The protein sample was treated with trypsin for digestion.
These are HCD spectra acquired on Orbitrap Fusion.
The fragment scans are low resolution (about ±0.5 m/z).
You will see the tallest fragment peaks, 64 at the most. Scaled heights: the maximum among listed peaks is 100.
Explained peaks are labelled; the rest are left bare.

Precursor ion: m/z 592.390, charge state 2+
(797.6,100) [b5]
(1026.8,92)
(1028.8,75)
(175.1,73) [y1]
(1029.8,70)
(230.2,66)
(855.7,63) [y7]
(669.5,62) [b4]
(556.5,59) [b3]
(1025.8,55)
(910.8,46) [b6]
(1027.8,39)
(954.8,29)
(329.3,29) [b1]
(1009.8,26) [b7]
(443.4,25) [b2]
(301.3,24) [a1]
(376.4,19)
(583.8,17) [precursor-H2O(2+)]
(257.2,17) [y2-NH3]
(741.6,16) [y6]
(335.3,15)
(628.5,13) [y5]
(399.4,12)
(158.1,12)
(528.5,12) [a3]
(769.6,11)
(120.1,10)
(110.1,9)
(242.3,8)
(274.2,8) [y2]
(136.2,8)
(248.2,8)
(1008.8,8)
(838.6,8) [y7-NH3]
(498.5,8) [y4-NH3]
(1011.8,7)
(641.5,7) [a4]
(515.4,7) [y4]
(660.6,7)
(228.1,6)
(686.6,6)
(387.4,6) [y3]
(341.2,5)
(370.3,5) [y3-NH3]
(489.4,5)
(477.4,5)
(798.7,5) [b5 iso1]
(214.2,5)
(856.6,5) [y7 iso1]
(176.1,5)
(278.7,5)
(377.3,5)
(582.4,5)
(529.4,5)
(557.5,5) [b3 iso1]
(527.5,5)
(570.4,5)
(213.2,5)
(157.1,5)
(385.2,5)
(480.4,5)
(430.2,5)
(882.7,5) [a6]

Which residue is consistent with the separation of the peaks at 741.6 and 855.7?
The residue matching the gap of 114.1 is asparagine (N), residue mass 114.0.

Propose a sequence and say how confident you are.
[TMT6plex]-VNLLQIVR [99%]

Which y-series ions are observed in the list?
y1, y2, y3, y4, y5, y6 and y7.

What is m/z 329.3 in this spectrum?
The signal at m/z 329.3 corresponds to b1, namely the first residue (V), charge 1+.